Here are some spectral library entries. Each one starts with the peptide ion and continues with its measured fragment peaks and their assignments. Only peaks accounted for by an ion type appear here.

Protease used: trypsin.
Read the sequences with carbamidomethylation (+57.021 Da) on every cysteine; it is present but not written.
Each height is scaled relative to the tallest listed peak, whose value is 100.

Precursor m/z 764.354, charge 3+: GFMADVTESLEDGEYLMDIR
84.044 [8.4] = imm. E-H2O
120.081 [13.7] = imm. F
173.128 [6.3] = int. VT-CO
175.118 [15.0] = y(1)
201.123 [7.4] = int. VT
288.201 [100.0] = y(2)
336.139 [15.8] = b(3)
385.218 [10.6] = y(3)-H2O
387.186 [6.6] = int. ADVT
403.231 [30.9] = y(3)
504.192 [6.6] = b(5)-H2O
522.212 [8.4] = b(5)
534.273 [38.4] = y(4)
647.363 [25.5] = y(5)
704.321 [8.4] = b(7)-H2O
810.431 [57.5] = y(6)
920.393 [6.6] = b(9)-H2O
938.398 [7.4] = b(9)
939.478 [9.8] = y(7)
996.479 [11.7] = y(8)
1093.511 [7.9] = y(9)-H2O
1111.512 [18.9] = y(9)
1222.538 [6.3] = y(10)-H2O
1240.533 [11.6] = y(10)
Conf.: secure

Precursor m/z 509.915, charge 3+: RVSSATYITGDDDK
72.082 [84.1] = imm. V
74.061 [17.1] = y(1)^2
84.082 [24.7] = imm. K-NH3
86.097 [85.5] = imm. L/I
129.103 [31.9] = y(1)-H2O
130.086 [7.8] = y(1)-NH3
136.076 [100.0] = imm. Y
147.113 [10.8] = y(1)
262.141 [16.9] = y(2)
501.277 [6.1] = b(5)
549.218 [19.9] = y(5)
584.315 [13.0] = b(6)-H2O
602.326 [18.9] = b(6)
650.263 [27.7] = y(6)
765.386 [7.5] = b(7)
Conf.: secure